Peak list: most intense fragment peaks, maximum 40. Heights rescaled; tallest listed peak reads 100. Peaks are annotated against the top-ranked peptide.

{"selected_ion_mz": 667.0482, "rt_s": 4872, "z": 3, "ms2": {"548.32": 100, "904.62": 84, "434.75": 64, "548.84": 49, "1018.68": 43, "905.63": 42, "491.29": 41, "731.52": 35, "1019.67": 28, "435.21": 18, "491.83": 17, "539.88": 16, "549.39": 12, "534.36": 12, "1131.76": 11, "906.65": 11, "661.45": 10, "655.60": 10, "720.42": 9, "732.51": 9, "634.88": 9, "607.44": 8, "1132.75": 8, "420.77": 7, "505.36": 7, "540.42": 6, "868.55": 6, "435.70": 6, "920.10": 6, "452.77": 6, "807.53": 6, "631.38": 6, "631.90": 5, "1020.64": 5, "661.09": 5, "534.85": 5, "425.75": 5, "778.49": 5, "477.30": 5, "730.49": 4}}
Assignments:
548.32  b7++
904.62  y8+
434.75  b5++
1018.68  y9+
905.63  y8+ M+1
491.29  b6++
731.52  b4+
1019.67  y9+ M+1
1131.76  y10+
661.45  p-H2O+++
720.42  y6+
732.51  b4+ M+1
634.88  y11++
607.44  y5+
1132.75  y10+ M+1
505.36  b2+
868.55  b5+
452.77  y8++
807.53  y7+
778.49  b11++
Possible sequences:
#1 [TMTpro]-LSPEHLNPSIYVGLR - very strong, 99%
Formula: C85[13C]7H148N22[15N]2O25
Error: +0.2 ppm
Share of listed intensity explained: 72%
Order not shown by the fragments: L1-S2, P3-E4, V12-R15

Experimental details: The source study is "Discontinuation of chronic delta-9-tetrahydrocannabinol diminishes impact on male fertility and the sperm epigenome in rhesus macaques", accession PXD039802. The biological source of the sample is Macaca mulatta. Seminal fluid proteins digested on S-Trap micro with trypsin, labelled with TMTpro 18-plex in two plexes with pooled references; 2D reversed-phase fractionation (20 fractions), 140-min LC, Orbitrap Fusion SPS-MS3. Sample conditions: run type: fraction series; material: seminal fluid; mixed conditions: pre-THC, moderate THC, heavy THC and post-discontinuation samples plus pooled reference. The peptides come from proteins digested with trypsin. Analysis was carried out on Orbitrap Fusion. Fragment masses are of low resolution, good to about 0.5 m/z.